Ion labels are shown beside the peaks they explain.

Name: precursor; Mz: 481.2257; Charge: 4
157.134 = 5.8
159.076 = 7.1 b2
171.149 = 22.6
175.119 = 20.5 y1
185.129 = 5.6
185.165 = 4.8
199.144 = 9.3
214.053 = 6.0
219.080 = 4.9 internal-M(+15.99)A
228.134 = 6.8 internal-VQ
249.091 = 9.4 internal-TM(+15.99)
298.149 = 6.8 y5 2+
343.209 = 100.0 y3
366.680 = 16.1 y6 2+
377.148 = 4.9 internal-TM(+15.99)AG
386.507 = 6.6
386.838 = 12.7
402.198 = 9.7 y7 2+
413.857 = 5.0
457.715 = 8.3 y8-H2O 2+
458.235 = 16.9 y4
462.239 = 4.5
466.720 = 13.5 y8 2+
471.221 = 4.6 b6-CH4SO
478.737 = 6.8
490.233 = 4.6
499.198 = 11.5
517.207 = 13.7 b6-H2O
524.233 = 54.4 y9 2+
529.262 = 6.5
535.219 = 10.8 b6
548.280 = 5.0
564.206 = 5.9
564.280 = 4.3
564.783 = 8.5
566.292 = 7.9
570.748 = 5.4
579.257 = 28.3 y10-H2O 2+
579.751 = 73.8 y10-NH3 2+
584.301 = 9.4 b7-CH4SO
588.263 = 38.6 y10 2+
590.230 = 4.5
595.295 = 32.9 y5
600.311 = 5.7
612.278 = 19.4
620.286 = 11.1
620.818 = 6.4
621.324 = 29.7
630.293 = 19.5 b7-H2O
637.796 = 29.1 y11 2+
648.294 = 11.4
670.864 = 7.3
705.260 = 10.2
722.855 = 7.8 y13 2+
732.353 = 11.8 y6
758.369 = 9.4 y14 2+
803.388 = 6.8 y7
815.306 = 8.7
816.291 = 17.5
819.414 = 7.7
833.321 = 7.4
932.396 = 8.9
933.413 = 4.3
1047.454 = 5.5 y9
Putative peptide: GTTM(+15.99)AGIVQDEAHHDPAR, probability 0.99
Modifications: oxidation on M4
Chemical formula: C78H124N26O29S
Calculated mass: 1920.8748 Da
Precursor mass error: -0.6 ppm
Matched intensity: 65%
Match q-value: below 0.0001
Protein match: Glucose-methanol-choline oxidoreductase (Pden_4710, A1BB77)
Protein's organism: Paracoccus denitrificans
Precursor neutral mass: 1920.874 Da

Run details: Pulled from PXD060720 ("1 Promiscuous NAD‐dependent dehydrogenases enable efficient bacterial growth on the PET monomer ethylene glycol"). Biological source: Paracoccus denitrificans SD1. Experimental condition: material: cells. The digestion used trypsin. Spectra were recorded on Orbitrap Exploris 480 using HCD fragmentation.